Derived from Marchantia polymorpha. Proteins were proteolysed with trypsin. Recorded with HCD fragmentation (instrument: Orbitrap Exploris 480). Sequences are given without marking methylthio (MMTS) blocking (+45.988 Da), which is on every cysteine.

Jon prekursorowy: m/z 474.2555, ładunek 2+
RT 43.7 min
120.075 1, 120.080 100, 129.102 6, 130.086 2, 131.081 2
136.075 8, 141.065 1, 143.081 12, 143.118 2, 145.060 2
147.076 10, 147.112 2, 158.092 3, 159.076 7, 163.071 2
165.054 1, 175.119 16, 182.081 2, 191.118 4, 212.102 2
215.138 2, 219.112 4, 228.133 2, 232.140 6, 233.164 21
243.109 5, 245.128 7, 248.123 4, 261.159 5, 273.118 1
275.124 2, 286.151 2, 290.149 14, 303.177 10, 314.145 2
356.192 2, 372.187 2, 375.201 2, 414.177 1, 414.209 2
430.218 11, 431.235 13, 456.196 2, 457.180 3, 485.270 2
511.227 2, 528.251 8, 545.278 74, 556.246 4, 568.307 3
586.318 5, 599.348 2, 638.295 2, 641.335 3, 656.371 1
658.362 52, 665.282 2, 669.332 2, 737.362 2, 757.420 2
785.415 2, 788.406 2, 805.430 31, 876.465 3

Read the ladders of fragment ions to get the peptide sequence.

Precursor: m/z 474.2555; charge: 2+; neutral mass: 946.496 Da.

We read the y series from the C-terminus, starting from water plus a proton (19.018):
y1 175.119: +156.101 = R
y2 232.140: +57.021 = G
y3 303.177: +71.037 = A
y4 431.235: +128.058 = Q
y5 545.278: +114.043 = N
y6 658.362: +113.084 = L/I
y7 805.430: +147.068 = F
y8 876.465: +71.035 = A
Remaining mass between the last y ion and MH+: 71.04 = A

b series from the N-terminal end, starting value H+ (1.007):
b2 143.081: +142.074 = tentatively A + A
b3 290.149: +147.068 = F

Result: AAFLNQAGR, 946.498 Da (calculated). The masses do not tell L from I, so that choice is not read from the ladders.

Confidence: 99%
Peak assignments: 175.12: y1, 232.14: y2, 303.18: y3, 431.24: y4, 545.28: y5, 658.36: y6, 805.43: y7, 876.47: y8, 143.08: b2, 290.15: b3, 158.09: y1-NH3, 286.15: y3-NH3, 414.21: y4-NH3, 528.25: y5-NH3, 641.34: y6-NH3, 788.41: y7-NH3, 191.12: AF-CO internal, 219.11: AF internal, 228.13: LN internal, 233.16: FL-CO internal, 243.11: NQ internal, 261.16: FL internal, 314.15: NQA internal, 356.19: LNQ internal, 375.20: FLN internal, 120.08: Imm-F